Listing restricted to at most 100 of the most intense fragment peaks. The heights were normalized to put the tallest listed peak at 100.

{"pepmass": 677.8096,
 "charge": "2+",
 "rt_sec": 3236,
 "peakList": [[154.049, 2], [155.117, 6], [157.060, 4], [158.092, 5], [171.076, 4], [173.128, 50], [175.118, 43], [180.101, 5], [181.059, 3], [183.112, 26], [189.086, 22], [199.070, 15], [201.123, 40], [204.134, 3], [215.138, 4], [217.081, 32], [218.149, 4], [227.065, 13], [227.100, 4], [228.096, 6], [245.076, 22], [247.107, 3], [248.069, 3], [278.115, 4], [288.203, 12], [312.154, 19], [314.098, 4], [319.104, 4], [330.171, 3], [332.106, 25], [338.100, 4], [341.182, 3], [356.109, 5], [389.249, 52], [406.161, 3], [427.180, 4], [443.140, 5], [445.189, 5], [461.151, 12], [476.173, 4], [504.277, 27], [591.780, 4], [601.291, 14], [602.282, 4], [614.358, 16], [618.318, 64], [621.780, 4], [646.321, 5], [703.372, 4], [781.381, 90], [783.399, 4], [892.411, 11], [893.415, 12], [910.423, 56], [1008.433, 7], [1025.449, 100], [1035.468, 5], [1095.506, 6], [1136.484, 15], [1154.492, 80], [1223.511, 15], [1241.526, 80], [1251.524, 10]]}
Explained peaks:
ion	m/z
y1	175.12
y2	288.20
y3	389.25
y4	504.28
y5	618.32
y6	781.38
y7	910.42
y8	1025.45
y9	1154.49
y10	1241.53
b2	201.12
b4	445.19
y1-17	158.09
y5-17	601.29
y7-18	892.41
y9-18	1136.48
y10-18	1223.51
b2-18	183.11
b3-18	312.15
b4-18	427.18
a2	173.13
internal SE-28	189.09
internal SE-18	199.07
internal TI	215.14
internal SE	217.08
internal ED-18	227.07
internal ED	245.08
internal SED-18	314.10
internal SED	332.11
internal SEDE	461.15
Best match: LSEDEYNDTIR
Probability correct: 99%
Theoretical neutral mass: 1353.6048 Da | Mass error: -0.1 ppm | Explained intensity: 85% | Observed mass: 1353.605 Da | Order not fixed by the main ion series: none

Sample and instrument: Digestion of the proteins employed trypsin. The data come from Q Exactive.